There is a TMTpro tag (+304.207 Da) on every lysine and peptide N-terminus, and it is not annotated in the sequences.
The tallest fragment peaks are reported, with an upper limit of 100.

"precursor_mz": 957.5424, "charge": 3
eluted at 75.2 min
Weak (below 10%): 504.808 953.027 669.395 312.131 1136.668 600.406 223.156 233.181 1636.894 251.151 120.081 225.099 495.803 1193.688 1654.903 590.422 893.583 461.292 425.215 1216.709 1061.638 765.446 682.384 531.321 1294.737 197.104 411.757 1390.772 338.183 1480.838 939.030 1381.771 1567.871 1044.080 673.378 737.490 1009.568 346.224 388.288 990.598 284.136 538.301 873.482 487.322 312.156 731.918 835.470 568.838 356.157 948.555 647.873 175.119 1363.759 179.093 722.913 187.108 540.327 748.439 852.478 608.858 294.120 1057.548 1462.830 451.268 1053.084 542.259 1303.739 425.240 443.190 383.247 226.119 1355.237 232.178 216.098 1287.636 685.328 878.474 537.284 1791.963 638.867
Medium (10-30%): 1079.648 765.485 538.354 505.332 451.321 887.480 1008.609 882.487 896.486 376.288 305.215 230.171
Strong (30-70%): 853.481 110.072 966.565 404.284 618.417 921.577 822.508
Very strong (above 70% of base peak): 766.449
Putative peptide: VTIFGVSAGGTSVSSHILSPMSK, very high, 99%
Modified residues: only the fixed ones; Precursor error: +6.4 ppm; Explained intensity: 84%; Bonds covered: 22 of 22; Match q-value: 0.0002; From protein: Pyrethroid hydrolase Ces2a (Ces2a, Q8QZR3); Taxon: Mus musculus; Neutral mass: 2869.605 Da
Fragment annotation:
- immonium H, 110.072
- immonium F, 120.081
- internal-VS, 187.108
- internal-SH-CO, 197.104
- internal-SAG, 216.098
- internal-HI-CO, 223.156
- internal-SH, 225.099
- internal-HI, 251.151
- internal-SSH-H2O, 294.120
- whole tag, 305.215
- internal-SSH, 312.131
- internal-SHI, 338.183
- a1, 376.288
- b1, 404.284
- internal-SSHI, 425.215
- internal-SHIL, 451.268
- y1, 451.321
- b2-H2O, 487.322
- b2, 505.332
- y7-H2O^2+, 531.321
- y2, 538.354
- y7^2+, 540.327
- a3, 590.422
- b3-H2O, 600.406
- y8^2+, 608.858
- b3, 618.417
- y3, 669.395
- a4, 737.490
- y4-H2O, 748.439
- b4, 765.485
- y4, 766.449
- b5, 822.508
- y5-H2O, 835.470
- y5, 853.481
- b16-H2O^2+, 887.480
- a6, 893.583
- b16^2+, 896.486
- b6, 921.577
- y6-H2O, 948.555
- b17^2+, 953.027
- y6, 966.565
- b7-H2O, 990.598
- b7, 1008.609
- b18^2+, 1009.568
- b19-H2O^2+, 1044.080
- b19^2+, 1053.084
- b8-H2O, 1061.638
- b8, 1079.648
- b9, 1136.668
- b10, 1193.688
- y8, 1216.709
- b11, 1294.737
- y9, 1303.739
- b12-H2O, 1363.759
- b12, 1381.771
- y10, 1390.772
- b13-H2O, 1462.830
- b13, 1480.838
- b14, 1567.871
- b15-H2O, 1636.894
- b15, 1654.903
- b16, 1791.963

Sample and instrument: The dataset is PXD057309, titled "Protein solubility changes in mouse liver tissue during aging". Biological source: Mus musculus. Sample conditions: run type: fraction series; material: liver; fraction: 22. The protease used was trypsin. Which instrument and fragmentation? Orbitrap Exploris 480 and HCD.